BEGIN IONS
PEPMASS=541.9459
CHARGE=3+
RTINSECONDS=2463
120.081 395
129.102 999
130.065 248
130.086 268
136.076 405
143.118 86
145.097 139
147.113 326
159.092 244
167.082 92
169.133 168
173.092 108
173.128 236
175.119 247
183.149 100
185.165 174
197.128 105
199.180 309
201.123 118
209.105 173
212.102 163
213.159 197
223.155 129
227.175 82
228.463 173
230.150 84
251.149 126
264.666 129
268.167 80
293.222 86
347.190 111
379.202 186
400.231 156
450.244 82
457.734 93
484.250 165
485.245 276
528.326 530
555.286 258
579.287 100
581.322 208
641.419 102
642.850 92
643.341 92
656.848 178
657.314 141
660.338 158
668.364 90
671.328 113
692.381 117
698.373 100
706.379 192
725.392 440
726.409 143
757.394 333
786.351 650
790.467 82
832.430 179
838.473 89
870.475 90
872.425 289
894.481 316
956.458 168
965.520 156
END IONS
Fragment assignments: 129.102 (y1-H2O) | 130.086 (y1-NH3) | 147.113 (y1) | 159.092 (imm. W) | 347.190 (y3) | 484.250 (y4) | 485.245 (b4) | 555.286 (y5) | 668.364 (y6) | 671.328 (b5) | 725.392 (y7) | 786.351 (b6) | 838.473 (y8) | 956.458 (b8)
Best candidate: ERAQWDIGIAHAEK
Match probability: 0.99
Modified residues: none | Molecular formula: C71H110N22O22 | Calculated mass: 1622.8165 Da | Precursor mass error: -0.4 ppm | Intensity explained: 33% | Measured neutral mass: 1622.816 Da

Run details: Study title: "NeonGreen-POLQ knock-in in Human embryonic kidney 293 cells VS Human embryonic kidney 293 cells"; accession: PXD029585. The sample originates from Homo sapiens. Proteins were proteolysed with trypsin. The instrument in this experiment was Orbitrap Exploris 480; ions were fragmented by HCD.